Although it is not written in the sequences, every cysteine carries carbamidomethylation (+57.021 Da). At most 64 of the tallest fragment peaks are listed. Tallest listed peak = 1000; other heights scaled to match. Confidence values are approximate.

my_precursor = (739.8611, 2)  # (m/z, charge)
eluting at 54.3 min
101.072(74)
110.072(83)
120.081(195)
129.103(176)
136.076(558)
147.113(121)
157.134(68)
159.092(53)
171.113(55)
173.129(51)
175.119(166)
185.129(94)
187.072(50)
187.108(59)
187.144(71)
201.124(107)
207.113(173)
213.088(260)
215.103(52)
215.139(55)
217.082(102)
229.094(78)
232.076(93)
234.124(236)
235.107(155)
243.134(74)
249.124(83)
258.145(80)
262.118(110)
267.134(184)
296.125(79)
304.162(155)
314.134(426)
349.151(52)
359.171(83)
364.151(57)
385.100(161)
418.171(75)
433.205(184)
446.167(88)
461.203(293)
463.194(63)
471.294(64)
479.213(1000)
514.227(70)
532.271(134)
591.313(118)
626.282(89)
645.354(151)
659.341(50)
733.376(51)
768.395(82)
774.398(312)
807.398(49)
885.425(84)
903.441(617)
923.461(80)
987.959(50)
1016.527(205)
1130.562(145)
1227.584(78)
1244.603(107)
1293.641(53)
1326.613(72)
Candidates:
#1 YANNLEELVEER [0.99]
Mods: none | Elemental formula: C63H99N17O24 | Mass error: +1.9 ppm | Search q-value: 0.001
Annotation:
136.076: imm(Y)
175.119: y1
207.113: a2
235.107: b2
304.162: y2
349.151: b3
433.205: y3
446.167: b4-NH3
463.194: b4
532.271: y4
645.354: y5
774.398: y6
885.425: y7-H2O
903.441: y7
1016.527: y8
1130.562: y9
1227.584: y10-NH3
1244.603: y10

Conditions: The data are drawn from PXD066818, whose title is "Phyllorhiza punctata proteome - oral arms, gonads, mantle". Tissues lysed in SDT buffer with sonication and heating, FASP with urea, iodoacetamide alkylation, trypsin digestion, desalting; nanoLC C18 (25 cm) 90 min gradient, Q Exactive HF positive mode, data-dependent top-15; spectral counting. Experimental condition: organism: Phyllorhiza punctata; material: mantle; setting: aquarium-maintained adults. Digestion was done with trypsin. Source instrument: Q Exactive HF.